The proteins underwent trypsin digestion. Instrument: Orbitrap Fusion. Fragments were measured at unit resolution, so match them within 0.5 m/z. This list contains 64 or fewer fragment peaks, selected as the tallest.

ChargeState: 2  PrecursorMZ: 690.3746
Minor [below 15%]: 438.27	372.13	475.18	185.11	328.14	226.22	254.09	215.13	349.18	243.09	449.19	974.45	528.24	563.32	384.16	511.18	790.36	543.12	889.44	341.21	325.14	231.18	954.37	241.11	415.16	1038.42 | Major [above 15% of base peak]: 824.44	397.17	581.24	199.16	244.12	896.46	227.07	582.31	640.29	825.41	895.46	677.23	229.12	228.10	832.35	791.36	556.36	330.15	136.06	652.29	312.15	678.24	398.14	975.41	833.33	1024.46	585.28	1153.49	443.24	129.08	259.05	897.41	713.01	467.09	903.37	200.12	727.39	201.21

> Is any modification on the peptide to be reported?
No, none.

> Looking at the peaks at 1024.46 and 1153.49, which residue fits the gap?
The spacing of 129.03 matches glutamate (E), whose residue mass is 129.04.

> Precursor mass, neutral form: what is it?
1378.735 Da, where the mass equals 2 times (m/z − 1.00728).

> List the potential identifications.
LLEEAPSPALDPK
Match probability: 0.99

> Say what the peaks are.
244.12	y_2
640.29	y_6
727.39	y_7
824.44	y_8
895.46	y_9
1024.46	y_10
1153.49	y_11
227.07	b_2
556.36	b_5
129.08	y_1-H2O
199.16	a_2
328.14	a_3
528.24	a_5
825.41	y_8 iso1

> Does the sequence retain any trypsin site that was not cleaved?
No missed cleavages.

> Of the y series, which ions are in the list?
y2, y6, y7, y8, y9, y10 and y11.

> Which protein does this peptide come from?
Biotin carboxylase (Tery_3707, Q10YA8), residues 239 to 251.

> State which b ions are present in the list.
b2 and b5.